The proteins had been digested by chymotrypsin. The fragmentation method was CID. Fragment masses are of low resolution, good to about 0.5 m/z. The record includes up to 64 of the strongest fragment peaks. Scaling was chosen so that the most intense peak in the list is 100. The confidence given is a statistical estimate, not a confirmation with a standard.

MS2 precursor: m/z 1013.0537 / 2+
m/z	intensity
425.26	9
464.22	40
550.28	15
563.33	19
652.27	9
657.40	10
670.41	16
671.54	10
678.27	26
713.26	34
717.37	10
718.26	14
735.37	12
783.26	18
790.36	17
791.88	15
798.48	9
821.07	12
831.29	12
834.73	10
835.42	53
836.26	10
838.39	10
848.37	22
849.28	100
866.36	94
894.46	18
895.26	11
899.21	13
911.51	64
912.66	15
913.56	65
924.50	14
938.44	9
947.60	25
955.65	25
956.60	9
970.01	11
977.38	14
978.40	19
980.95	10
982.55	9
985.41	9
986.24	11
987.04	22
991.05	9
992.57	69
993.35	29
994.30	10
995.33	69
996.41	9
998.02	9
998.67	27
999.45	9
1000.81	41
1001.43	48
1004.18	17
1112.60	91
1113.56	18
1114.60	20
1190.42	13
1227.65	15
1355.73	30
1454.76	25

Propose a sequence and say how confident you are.
DLTIKVQDGGSPPRASSALL (confidence 99%)

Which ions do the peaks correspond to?
425.26 [b4-H2O] | 670.41 [b6] | 717.37 [y7] | 798.48 [b7] | 899.21 [y18++] | 911.51 [y9] | 912.66 [y9 isotope] | 913.56 [b8] | 955.65 [y19++] | 998.67 [y10] | 1004.18 [parent-H2O++] | 1112.60 [y12] | 1113.56 [y12 isotope] | 1114.60 [b11] | 1227.65 [y13] | 1355.73 [y14] | 1454.76 [y15]